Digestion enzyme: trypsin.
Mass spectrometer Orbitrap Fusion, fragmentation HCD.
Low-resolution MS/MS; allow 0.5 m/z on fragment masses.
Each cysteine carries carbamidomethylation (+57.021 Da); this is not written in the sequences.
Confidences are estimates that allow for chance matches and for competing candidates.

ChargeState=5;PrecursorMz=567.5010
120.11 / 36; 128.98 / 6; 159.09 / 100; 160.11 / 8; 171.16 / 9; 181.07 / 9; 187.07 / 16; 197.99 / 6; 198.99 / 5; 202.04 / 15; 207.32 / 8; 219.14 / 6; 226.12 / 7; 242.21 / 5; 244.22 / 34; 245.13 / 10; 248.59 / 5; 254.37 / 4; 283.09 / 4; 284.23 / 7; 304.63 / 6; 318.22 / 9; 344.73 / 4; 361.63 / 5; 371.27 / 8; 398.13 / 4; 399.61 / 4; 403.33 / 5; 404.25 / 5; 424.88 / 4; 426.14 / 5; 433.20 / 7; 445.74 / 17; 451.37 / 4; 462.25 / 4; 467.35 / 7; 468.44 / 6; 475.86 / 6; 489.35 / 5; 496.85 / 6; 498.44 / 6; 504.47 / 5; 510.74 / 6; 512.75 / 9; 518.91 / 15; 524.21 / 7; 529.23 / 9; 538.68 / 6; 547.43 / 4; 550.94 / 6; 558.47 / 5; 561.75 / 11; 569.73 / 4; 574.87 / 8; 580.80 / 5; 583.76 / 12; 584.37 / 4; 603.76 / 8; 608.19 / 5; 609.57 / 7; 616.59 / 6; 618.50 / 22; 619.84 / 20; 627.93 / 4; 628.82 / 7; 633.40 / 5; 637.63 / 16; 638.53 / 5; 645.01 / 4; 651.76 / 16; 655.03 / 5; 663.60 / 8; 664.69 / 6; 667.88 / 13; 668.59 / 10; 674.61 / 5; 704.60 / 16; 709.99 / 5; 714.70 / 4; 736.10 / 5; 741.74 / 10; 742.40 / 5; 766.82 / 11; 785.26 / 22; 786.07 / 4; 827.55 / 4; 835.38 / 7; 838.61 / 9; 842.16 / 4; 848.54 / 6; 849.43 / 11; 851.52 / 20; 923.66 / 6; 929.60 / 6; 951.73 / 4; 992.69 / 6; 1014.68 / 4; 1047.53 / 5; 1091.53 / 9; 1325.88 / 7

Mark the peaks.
{"y2": 244.22, "y8": 851.52, "y12++": 618.50, "y13+++": 445.74, "y15++": 785.26, "y16++": 849.43, "y19++": 1014.68, "b2": 187.07, "b10++": 512.75, "a2": 159.09, "y13++ or b13-H2O++": 667.88, "y14++ or b14-H2O++": 741.74, "immonium F": 120.11}

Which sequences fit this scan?
1) SVSNIPHAFAIQSFVAELAHAAGRDPK, 99%

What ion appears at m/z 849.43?
The signal at m/z 849.43 corresponds to y16++, namely the last 16 residues (QSFVAELAHAAGRDPK), charge 2+.

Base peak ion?
The peak at m/z 159.09 belongs to a2, i.e. the first 2 residues (SV), charge 1+, minus CO.